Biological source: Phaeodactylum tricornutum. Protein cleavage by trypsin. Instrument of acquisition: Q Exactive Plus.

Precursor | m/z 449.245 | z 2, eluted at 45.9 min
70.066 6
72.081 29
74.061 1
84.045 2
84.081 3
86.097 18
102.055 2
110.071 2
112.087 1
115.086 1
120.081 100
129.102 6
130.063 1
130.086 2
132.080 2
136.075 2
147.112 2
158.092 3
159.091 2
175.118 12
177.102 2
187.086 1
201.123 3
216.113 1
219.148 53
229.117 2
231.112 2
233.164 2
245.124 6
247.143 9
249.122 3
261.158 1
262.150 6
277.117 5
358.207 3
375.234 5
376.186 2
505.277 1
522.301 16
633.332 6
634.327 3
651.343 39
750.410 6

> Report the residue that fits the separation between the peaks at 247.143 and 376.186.
The distance between the peaks is 129.043, which fits the residue mass of glutamate (E), 129.043.

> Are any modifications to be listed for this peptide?
No modification to report.

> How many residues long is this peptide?
Residue count: 7.

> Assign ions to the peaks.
{"72.081": "imm V", "84.045": "imm E-H2O", "86.097": "imm L/I", "102.055": "imm E", "112.087": "imm R-NH3", "120.081": "imm F", "158.092": "y1-NH3", "175.118": "y1", "201.123": "int. LS", "219.148": "a2", "229.117": "int. VE", "233.164": "int. FL-CO", "245.124": "y2-NH3", "247.143": "b2", "249.122": "int. EF-CO", "261.158": "int. FL", "262.150": "y2", "277.117": "int. EF", "358.207": "y3-NH3", "375.234": "y3", "376.186": "b3", "505.277": "y4-NH3", "522.301": "y4", "633.332": "y5-H2O", "651.343": "y5", "750.410": "y6"}

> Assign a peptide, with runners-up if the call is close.
FVEFLSR [confident]

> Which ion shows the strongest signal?
That peak, m/z 120.081, is imm F: the immonium ion of phenylalanine.

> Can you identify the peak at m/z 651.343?
The peak at m/z 651.343 is y5: the last 5 residues (EFLSR), charge 1+.

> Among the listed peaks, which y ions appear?
y1, y2, y3, y4, y5 and y6.